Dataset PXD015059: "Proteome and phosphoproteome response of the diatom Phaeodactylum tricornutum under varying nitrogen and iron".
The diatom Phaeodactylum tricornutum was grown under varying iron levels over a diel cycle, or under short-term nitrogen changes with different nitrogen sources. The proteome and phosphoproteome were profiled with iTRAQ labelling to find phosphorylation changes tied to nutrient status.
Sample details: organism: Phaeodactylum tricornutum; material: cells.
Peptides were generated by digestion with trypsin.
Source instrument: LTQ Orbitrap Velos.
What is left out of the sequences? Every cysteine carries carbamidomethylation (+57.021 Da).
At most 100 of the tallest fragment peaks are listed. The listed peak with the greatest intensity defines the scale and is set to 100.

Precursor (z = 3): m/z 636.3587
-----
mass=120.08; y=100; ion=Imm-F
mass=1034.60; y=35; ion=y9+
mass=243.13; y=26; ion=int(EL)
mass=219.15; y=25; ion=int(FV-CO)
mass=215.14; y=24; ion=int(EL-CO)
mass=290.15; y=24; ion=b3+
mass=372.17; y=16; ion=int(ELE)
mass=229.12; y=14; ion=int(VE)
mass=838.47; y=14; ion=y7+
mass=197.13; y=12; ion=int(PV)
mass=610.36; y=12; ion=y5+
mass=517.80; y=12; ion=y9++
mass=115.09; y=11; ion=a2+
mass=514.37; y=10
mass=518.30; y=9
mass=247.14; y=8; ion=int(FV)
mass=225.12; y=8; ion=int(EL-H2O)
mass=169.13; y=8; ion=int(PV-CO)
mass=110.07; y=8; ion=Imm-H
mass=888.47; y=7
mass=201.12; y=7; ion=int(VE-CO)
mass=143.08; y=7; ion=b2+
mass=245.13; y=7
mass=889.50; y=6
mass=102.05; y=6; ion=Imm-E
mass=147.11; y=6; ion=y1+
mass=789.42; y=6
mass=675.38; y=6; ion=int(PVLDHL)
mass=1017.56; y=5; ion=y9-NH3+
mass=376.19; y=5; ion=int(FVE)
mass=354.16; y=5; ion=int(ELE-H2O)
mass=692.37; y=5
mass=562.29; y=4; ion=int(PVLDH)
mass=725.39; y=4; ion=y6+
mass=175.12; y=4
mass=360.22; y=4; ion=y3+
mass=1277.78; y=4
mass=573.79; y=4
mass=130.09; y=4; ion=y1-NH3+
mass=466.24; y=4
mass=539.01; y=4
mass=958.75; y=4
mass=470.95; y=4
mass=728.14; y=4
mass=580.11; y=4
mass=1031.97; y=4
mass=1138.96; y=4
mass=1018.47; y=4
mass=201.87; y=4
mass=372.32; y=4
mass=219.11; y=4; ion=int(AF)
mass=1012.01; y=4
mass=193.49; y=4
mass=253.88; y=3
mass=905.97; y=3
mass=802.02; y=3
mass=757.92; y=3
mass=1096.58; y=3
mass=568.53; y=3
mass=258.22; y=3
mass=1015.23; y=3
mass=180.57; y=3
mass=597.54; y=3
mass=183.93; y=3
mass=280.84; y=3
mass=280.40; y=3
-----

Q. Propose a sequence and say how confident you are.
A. AAFVELELPVLDHLNVK
Match confidence: 0.99

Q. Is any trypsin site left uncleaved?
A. Zero missed sites.